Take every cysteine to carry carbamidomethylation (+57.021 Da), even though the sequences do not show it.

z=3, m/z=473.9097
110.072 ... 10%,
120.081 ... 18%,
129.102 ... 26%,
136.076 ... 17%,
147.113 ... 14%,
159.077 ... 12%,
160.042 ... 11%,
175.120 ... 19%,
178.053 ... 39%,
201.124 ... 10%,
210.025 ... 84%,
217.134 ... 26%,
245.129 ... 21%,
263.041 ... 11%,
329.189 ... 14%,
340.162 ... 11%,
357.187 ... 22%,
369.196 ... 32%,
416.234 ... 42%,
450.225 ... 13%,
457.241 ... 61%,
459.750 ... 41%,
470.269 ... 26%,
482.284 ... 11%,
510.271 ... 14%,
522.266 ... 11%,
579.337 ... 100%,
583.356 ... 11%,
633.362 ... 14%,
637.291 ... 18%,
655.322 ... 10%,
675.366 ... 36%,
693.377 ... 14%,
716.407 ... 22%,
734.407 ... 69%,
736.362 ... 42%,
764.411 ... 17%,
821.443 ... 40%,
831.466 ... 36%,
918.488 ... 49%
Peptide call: GEPFAPGANPLHGR, 99%
Modified residues: none
Formula: C63H94N20O18
Theoretical neutral mass: 1418.7055 Da
Precursor error: +1.2 ppm
Explained intensity: 34%
Observed mass: 1418.707 Da
Fragment matches:
110.072 → H immonium
120.081 → F immonium
159.077 → a2
175.120 → y1
340.162 → internal PGAN
369.196 → y3
459.750 → y9^2
482.284 → y4
579.337 → y5
693.377 → y6
764.411 → y7
821.443 → y8
918.488 → y9

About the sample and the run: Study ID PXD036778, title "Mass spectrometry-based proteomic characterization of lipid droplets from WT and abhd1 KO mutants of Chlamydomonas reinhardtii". organism=Chlamydomonas reinhardtii. Sample details: material: isolated lipid droplets; treatment: nitrogen starvation; genotype: abhd1-1 knockout. Digestion was done with trypsin. The instrument was Q Exactive HF.